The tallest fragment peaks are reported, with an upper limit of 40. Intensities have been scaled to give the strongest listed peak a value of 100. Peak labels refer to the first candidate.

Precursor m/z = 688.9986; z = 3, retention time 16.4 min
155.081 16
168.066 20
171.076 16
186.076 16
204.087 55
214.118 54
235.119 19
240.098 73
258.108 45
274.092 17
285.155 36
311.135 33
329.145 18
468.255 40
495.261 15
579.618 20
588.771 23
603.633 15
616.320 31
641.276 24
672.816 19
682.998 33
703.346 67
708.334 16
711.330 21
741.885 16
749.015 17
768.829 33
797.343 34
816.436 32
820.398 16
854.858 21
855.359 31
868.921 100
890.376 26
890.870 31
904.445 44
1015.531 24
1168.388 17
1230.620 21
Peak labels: 616.320 y(5) | 703.346 y(6) | 816.436 y(7) | 1015.531 y(9) | 1230.620 y(11) | 820.398 y(15)^2+ | 868.921 y(16)^2+ | 579.618 y(16)^3+ | 904.445 y(17)^2+ | 258.108 b(2) | 329.145 b(3) | 240.098 b(2)-H2O | 311.135 b(3)-H2O | 672.816 b(13)-H2O^2+ | 682.998 prec-H2O^3+
Top candidate: EQAPSGQHSQAQLSGQQQR
Assignment confidence: strong
Mods: none; Elemental formula: C82H133N31O32; Mass error: +0.3 ppm; Share of listed intensity explained: 48%; Bonds covered: 8 of 18; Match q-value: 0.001; Measured neutral mass: 2063.974 Da; Order not shown by the fragments: E1-Q2, S5-H8, S9-Q10, A11-Q12, G15-R19

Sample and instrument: Protease used: trypsin. Fragmentation | HCD.